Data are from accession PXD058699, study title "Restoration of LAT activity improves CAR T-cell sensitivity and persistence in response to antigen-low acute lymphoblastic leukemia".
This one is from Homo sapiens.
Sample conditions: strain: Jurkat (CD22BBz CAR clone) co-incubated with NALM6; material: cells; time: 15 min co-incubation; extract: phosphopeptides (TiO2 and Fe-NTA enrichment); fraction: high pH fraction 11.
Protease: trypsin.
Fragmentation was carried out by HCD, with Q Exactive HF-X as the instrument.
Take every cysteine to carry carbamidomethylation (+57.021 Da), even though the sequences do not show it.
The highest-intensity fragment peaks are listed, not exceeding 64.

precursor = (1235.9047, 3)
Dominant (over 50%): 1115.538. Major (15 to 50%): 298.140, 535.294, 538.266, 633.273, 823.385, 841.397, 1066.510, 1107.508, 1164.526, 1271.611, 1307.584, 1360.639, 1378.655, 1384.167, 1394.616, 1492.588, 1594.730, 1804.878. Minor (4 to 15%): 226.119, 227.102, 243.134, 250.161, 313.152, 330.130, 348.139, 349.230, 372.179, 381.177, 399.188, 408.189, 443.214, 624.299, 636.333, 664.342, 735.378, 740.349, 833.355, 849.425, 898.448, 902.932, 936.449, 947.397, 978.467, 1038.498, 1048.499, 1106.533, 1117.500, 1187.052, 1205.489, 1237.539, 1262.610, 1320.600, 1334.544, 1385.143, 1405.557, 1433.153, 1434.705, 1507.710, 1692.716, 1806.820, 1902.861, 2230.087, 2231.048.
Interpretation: IEEAPEATPQPSQPGPSSPISLSAEEENAEGEVS(ph)R(+6)
Conf.: 99%
Not ruled out: -
Cleavages seen: 16 of 34
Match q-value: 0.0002
Protein: SWI/SNF-related matrix-associated actin-dependent regulator of chromatin subfamily A containing DEAD/H box 1 (SMARCAD1, Q9H4L7)
Order not fixed by the main ion series: I1-E2, P5-A7, P9-Q10, P11-Q13, P14-S18, P19-I20, S21-L22, A24-E25, A29-E30, G31-V33, S34-R35
Assignments: 226.119 (internal PQ), 227.102 (internal PE), 243.134 (b2), 250.161 (y2-H3PO4), 298.140 (internal EAP), 313.152 (internal QPS), 330.130 (y2-H2O), 348.139 (y2), 349.230 (y3-H3PO4), 372.179 (b3), 399.188 (internal PEAT), 443.214 (b4), 535.294 (y5-H3PO4), 538.266 (internal PQPSQ), 624.299 (internal PEATPQ), 633.273 (y5), 664.342 (y6-H3PO4), 735.378 (y7-H3PO4), 740.349 (b7), 823.385 (b8-H2O), 833.355 (y7), 841.397 (b8), 849.425 (y8-H3PO4), 902.932 (y17-H3PO4²⁺), 947.397 (y8), 978.467 (y9-H3PO4), 1038.498 (y20-H3PO4²⁺), 1048.499 (b10-H2O), 1066.510 (b10), 1107.508 (y10-H3PO4), 1115.538 (y22-H3PO4²⁺), 1164.526 (y22²⁺), 1205.489 (y10), 1271.611 (y25-H3PO4²⁺), 1307.584 (y12-H3PO4), 1320.600 (y25²⁺), 1360.639 (b13-H2O), 1378.655 (b13), 1384.167 (y27-H3PO4²⁺), 1394.616 (y13-H3PO4), 1405.557 (y12), 1433.153 (y27²⁺), 1492.588 (y13), 1507.710 (y14-H3PO4), 1594.730 (y15-H3PO4), 1692.716 (y15), 1804.878 (y17-H3PO4), 1902.861 (y17), 2230.087 (y22-H3PO4)